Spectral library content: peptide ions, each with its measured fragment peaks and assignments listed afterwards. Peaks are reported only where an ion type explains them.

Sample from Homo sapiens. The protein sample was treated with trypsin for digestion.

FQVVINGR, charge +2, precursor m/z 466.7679
276.133   131 b2
346.186   65 y3
375.200   52 b3
384.222   30 int(VING)
459.265   197 y4
558.331   508 y5
640.372   36 y6-NH3
657.404   999 y6
768.437   201 y7-NH3
785.457   86 y7
Estimated confidence: 99%